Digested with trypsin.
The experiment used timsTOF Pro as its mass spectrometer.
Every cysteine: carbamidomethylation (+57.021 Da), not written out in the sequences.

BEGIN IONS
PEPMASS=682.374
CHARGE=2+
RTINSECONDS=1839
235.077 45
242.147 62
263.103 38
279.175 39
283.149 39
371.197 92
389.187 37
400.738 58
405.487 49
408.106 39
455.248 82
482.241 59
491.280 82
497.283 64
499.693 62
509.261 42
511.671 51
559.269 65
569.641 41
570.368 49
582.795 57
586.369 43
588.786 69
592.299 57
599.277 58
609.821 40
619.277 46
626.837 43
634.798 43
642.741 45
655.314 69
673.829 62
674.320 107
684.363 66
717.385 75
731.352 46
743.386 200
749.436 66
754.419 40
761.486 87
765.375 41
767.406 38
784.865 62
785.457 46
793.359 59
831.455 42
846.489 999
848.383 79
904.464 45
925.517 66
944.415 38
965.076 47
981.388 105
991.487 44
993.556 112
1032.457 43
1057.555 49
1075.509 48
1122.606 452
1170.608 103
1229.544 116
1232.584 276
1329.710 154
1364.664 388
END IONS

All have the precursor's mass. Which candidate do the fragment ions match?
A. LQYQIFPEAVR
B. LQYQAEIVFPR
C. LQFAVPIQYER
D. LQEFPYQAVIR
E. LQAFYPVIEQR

D, LQEFPYQAVIR. b and y ions matched: 2 for A, 2 for B, 2 for C, 8 for D and 2 for E.

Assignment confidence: firm, 99%
Fragment assignments:
586.37  y5+
749.44  y6+
846.49  y7+
993.56  y8+
497.28  y8++
1122.61  y9+
242.15  b2+
371.20  b3+
389.19  internal PYQ